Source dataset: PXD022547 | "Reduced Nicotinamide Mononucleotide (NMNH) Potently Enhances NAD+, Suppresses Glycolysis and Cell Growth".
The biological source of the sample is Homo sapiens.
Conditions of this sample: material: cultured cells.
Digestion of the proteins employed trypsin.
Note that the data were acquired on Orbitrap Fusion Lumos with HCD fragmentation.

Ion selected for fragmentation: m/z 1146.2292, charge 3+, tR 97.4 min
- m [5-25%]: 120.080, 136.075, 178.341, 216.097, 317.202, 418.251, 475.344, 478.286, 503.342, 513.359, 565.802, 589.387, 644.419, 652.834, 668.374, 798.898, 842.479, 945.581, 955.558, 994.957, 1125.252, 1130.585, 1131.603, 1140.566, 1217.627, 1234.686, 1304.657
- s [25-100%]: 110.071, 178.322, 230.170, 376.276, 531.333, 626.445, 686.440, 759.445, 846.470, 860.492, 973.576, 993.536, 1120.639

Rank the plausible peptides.
- [TMT6plex]-STLIDTLFNTNFEDYESSHFC[Carbamidomethyl]PNVK[TMT6plex] (confidence 0.99)

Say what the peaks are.
H immonium at 110.071; F immonium at 120.080; Y immonium at 136.075; internal-NT at 216.097; intact tag at 230.170; b1 at 317.202; y1 at 376.276; b2 at 418.251; y2 at 475.344; a3 at 503.342; b3 at 531.333; y7(2+) at 565.802; y3 at 589.387; b4 at 644.419; y9(2+) at 652.834; y4 at 686.440; b5 at 759.445; b6-H2O at 842.479; y5 at 846.470; b6 at 860.492; a7 at 945.581; b7-H2O at 955.558; b7 at 973.576; y6 at 993.536; b8 at 1120.639; y8 at 1217.627; b9 at 1234.686; y9 at 1304.657

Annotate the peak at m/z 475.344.
The ion y2 gives the peak at m/z 475.344; it corresponds to the last 2 residues (VK), charge 1+.

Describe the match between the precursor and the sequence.
Expected m/z 1146.2306; deviation -1.2 ppm.

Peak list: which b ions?
b1, b2, b3, b4, b5, b6, b7, b8 and b9.